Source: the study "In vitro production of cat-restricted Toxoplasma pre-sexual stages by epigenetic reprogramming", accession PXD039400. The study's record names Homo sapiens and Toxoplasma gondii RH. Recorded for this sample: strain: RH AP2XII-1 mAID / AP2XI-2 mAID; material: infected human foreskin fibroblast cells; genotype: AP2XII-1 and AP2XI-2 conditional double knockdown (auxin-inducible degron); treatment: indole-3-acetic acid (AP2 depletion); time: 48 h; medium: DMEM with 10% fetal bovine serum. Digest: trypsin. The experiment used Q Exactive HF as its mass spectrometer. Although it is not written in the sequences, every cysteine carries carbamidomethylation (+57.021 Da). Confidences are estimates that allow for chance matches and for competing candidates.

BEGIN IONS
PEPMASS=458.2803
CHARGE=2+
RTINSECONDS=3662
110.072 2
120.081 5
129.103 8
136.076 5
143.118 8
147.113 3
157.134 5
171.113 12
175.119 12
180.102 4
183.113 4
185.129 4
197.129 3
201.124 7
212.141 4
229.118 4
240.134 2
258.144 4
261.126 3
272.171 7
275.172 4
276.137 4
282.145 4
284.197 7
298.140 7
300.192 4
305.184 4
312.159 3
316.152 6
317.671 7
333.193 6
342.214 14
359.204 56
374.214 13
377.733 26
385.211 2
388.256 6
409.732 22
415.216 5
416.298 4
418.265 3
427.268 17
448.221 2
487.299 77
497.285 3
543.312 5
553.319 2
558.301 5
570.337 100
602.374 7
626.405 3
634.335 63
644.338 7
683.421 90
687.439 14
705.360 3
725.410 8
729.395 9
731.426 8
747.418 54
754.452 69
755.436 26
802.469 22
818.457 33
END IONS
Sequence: LAEALISAK - highly likely, 85%; alternatively LDSLVIQK - less likely, 10%
The fragments do not clearly separate these candidates.
Modified residues: none
Theoretical neutral mass: 914.5437 Da
Precursor error: +2.6 ppm
Matched intensity: 7%
Cleavages seen: 6 of 8
Taxon: Toxoplasma gondii
Precursor neutral mass: 914.546 Da
Residues whose order the peaks leave open: E3-A4, S7-A8
Annotated peaks for the leading candidate:
147.113 → y_1
305.184 → y_3
418.265 → y_4
731.426 → y_7
802.469 → y_8
185.129 → b_2
385.211 → b_4
129.103 → y_1-H2O
201.124 → y_2-NH3
157.134 → a_2